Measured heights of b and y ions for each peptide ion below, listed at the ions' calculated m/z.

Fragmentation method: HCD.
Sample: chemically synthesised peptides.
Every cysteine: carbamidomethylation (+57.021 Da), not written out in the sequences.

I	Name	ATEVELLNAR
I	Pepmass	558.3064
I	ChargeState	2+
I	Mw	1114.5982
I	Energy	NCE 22
| m/z | height | ion |
| --- | --- | --- |
| 173.092 | 2800 | b2 |
| 175.119 | 400 | y1 |
| 246.156 | 900 | y2 |
| 302.135 | 3798 | b3 |
| 358.208 | 100 | y6(2+) |
| 360.199 | 4299 | y3 |
| 401.203 | 2900 | b4 |
| 407.743 | 200 | y7(2+) |
| 472.264 | 1800 | y8(2+) |
| 473.283 | 5297 | y4 |
| 522.788 | 1300 | y9(2+) |
| 530.246 | 1700 | b5 |
| 586.367 | 5000 | y5 |
| 643.330 | 1500 | b6 |
| 715.410 | 9999 | y6 |
| 756.414 | 800 | b7 |
| 814.478 | 5497 | y7 |
| 870.457 | 100 | b8 |
| 941.494 | 100 | b9 |
| 943.521 | 3200 | y8 |

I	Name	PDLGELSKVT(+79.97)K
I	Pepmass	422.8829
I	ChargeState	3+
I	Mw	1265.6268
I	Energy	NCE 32
| m/z | height | ion |
| --- | --- | --- |
| 147.113 | 4199 | y1 |
| 213.087 | 9999 | b2 |
| 326.171 | 4199 | b3 |
| 383.193 | 3899 | b4 |
| 512.235 | 9101 | b5 |
| 585.294 | 400 | y10(2+) |
| 625.319 | 1500 | b6 |
| 642.322 | 900 | y5 |
| 755.406 | 400 | y6 |

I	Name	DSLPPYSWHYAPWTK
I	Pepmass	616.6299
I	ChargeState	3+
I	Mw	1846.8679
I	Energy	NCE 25
| m/z | height | ion |
| --- | --- | --- |
| 203.066 | 400 | b2 |
| 316.150 | 200 | b3 |
| 531.293 | 300 | y4 |
| 669.817 | 200 | y10(2+) |
| 718.343 | 1500 | y11(2+) |
| 765.393 | 100 | y6 |
| 766.870 | 9999 | y12(2+) |
| 823.412 | 400 | y13(2+) |